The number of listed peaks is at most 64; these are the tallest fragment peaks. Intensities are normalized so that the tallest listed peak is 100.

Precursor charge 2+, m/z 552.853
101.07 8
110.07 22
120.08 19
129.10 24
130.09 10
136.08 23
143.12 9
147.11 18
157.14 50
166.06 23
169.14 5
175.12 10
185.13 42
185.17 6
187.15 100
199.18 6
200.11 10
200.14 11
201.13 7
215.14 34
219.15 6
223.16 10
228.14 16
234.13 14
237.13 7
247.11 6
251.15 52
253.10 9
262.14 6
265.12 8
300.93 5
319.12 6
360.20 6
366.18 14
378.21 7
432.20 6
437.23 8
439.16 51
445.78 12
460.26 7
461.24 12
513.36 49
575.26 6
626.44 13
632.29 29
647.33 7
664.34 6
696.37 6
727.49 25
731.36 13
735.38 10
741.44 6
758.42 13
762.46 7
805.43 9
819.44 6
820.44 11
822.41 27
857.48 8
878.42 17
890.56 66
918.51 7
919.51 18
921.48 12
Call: TIYTIPIRK
ID confidence: 99%
Alternative assignments: none found
Matched intensity: 37% | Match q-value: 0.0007 | Observed mass: 1103.691 Da | Order not shown by the fragments: T1-I2, P6-R8
Peak identities:
101.07 8 unassigned
110.07 22 unassigned
120.08 19 unassigned
129.10 24 y_1-H2O
130.09 10 y_1-NH3
136.08 23 immonium Y
143.12 9 unassigned
147.11 18 y_1
157.14 50 unassigned
166.06 23 unassigned
169.14 5 unassigned
175.12 10 unassigned
185.13 42 unassigned
185.17 6 unassigned
187.15 100 a_2
199.18 6 unassigned
200.11 10 unassigned
200.14 11 unassigned
201.13 7 unassigned
215.14 34 b_2
219.15 6 unassigned
223.16 10 unassigned
228.14 16 unassigned
234.13 14 unassigned
237.13 7 unassigned
247.11 6 unassigned
251.15 52 unassigned
253.10 9 unassigned
262.14 6 unassigned
265.12 8 unassigned
300.93 5 unassigned
319.12 6 unassigned
360.20 6 b_3-H2O
366.18 14 unassigned
378.21 7 b_3
432.20 6 unassigned
437.23 8 unassigned
439.16 51 unassigned
445.78 12 y_7++
460.26 7 unassigned
461.24 12 b_4-H2O
513.36 49 y_4
575.26 6 unassigned
626.44 13 y_5
632.29 29 unassigned
647.33 7 unassigned
664.34 6 unassigned
696.37 6 unassigned
727.49 25 y_6
731.36 13 unassigned
735.38 10 unassigned
741.44 6 unassigned
758.42 13 unassigned
762.46 7 unassigned
805.43 9 unassigned
819.44 6 unassigned
820.44 11 unassigned
822.41 27 unassigned
857.48 8 unassigned
878.42 17 unassigned
890.56 66 y_7
918.51 7 unassigned
919.51 18 unassigned
921.48 12 unassigned

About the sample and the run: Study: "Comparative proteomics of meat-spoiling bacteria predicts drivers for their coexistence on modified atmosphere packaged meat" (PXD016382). Sample details: material: bacterial cells; medium: meat simulation medium; time: exponential growth phase. The sample was digested using trypsin. Spectra were recorded on Q Exactive HF-X using HCD fragmentation.